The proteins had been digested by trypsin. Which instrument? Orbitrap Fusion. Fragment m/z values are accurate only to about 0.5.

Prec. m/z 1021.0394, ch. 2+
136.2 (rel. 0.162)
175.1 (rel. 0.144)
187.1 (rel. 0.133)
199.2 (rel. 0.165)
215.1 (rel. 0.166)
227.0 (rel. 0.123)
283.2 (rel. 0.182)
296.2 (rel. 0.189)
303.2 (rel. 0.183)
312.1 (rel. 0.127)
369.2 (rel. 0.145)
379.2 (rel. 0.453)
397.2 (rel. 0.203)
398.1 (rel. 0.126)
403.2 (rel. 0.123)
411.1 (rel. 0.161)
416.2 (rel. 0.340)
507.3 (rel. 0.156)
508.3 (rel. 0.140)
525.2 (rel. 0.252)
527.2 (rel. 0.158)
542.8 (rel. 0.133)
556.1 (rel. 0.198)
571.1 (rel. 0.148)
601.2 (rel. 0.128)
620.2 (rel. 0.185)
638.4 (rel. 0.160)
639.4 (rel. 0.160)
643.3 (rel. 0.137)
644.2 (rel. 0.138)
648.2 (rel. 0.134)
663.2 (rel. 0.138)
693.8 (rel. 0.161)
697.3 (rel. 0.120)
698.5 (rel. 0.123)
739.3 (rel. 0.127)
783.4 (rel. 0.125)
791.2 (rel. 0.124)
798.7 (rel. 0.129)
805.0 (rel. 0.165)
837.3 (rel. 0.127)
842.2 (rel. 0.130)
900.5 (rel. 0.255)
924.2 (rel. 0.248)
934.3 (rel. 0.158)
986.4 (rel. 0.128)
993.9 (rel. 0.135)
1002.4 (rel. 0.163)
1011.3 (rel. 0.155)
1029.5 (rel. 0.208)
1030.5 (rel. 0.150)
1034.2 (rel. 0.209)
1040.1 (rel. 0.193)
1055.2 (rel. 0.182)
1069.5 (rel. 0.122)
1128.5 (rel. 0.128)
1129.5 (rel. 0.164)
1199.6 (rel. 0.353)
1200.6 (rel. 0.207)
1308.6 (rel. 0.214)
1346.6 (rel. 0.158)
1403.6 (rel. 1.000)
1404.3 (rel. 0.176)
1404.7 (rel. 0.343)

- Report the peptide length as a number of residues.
  The peptide has 18 residues.

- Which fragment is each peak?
  175.1: y1 +R | 303.2: y2 +Q | 416.2: y3 +L | 643.3: y5 +NL | 900.5: y7 +QE | 1029.5: y8 +E | 1128.5: y9 +V | 1199.6: y10 +A | 1346.6: y11 +F | 1403.6: y12 +G | 296.2: b3 +[Gln->pyro-Glu]-QLA | 397.2: b4 +T | 525.2: b5 +Q | 638.4: b6 +I | 379.2: b4-H2O | 507.3: b5-H2O | 369.2: a4 | 1030.5: y8 13C | 1200.6: y10 13C

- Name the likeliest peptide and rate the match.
  [Gln->pyro-Glu]-QLATQIGFAVEQENLLQR
How sure: 0.99

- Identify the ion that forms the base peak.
  The ion observed at m/z 1403.6 is y12. It represents the last 12 residues (GFAVEQENLLQR), charge 1+.

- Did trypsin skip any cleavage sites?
  No site was missed.

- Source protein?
  Methyl-accepting chemotaxis sensory transducer with GAF sensor (Tery_0715, Q118C6), residues 775 to 792.